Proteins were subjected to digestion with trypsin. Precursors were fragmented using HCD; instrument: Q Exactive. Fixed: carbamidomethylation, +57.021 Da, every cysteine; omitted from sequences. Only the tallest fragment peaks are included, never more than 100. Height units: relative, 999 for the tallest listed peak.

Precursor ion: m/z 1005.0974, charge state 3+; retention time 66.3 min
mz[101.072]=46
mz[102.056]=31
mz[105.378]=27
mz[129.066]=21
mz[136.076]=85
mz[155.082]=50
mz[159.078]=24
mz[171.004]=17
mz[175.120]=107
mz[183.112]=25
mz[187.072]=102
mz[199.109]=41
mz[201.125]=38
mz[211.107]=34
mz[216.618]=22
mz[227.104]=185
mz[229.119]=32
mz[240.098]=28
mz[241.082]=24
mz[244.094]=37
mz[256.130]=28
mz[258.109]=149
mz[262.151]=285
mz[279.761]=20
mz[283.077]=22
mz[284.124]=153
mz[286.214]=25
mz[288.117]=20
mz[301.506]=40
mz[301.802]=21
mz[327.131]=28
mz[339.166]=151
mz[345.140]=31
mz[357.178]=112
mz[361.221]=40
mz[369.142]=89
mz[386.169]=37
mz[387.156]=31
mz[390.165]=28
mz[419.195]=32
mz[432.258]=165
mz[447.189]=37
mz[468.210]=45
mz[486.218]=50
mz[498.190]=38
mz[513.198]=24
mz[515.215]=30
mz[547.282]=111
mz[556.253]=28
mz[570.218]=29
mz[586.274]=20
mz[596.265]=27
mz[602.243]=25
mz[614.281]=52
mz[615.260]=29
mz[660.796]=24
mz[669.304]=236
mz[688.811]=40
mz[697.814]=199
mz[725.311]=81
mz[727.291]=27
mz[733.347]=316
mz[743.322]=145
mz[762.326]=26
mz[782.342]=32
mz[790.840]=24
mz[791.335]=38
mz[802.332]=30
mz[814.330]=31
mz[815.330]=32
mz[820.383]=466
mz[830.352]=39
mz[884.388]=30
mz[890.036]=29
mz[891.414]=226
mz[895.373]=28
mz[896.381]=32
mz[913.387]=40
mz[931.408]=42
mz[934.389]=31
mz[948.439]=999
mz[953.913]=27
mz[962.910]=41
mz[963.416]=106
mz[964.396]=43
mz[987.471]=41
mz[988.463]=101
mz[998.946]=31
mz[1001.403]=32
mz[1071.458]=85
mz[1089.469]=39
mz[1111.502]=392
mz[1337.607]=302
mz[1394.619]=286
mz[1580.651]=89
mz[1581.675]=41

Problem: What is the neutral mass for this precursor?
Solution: The value is 3012.270 Da, the product of (m/z − 1.00728) and 3.

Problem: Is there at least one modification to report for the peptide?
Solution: Modifications to report: none.

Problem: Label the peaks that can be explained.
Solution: imm Q = 101.07; a1 = 102.06; internal-AG = 129.07; imm Y = 136.08; internal-GP = 155.08; internal-SA = 159.08; y1 = 175.12; internal-GE = 187.07; internal-PE-CO = 199.11; a2 = 201.13; b2-H2O = 211.11; internal-PE = 227.10; b2 = 229.12; internal-QE-H2O = 240.10; internal-GEG = 244.09; internal-QE = 258.11; y2 = 262.15; internal-EGP = 284.12; internal-TGE = 288.12; internal-QES-H2O = 327.13; b3-H2O = 339.17; internal-QES = 345.14; b3 = 357.18; y3 = 361.22; internal-QEQ = 386.17; internal-PEY = 390.17; y4 = 432.26; internal-GPEY = 447.19; b4-H2O = 468.21; b4 = 486.22; y5 = 547.28; y11++ = 556.25; b5-H2O = 596.27; b5 = 614.28; y13-NH3++ = 660.80; y13++ = 669.30; y14-H2O++ = 688.81; y14++ = 697.81; b6-H2O = 725.31; y7 = 733.35; b6 = 743.32; y15++ = 762.33; y16-NH3++ = 782.34; y16++ = 790.84; y16++ 13C = 791.34; y8 = 820.38; b7 = 830.35; y9 = 891.41; b8-H2O = 913.39; b8 = 931.41; y19++ = 934.39; y10 = 948.44; y20-H2O++ = 953.91; y20++ = 962.91; b9-NH3 = 1001.40; b10-H2O = 1071.46; b10 = 1089.47; y11 = 1111.50; y13 = 1337.61; y14 = 1394.62

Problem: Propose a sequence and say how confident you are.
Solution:
1) EVQEQESTSAGTGEGEGPEYGASGEDAVSR, 0.99

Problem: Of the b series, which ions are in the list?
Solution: b2, b3, b4, b5, b6, b7, b8 and b10.

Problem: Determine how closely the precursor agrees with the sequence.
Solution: The deviation from the calculated m/z of 1005.0974 is 0.0 ppm.

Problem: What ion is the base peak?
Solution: m/z 948.439 corresponds to y10, i.e. the last 10 residues (GASGEDAVSR), charge 1+.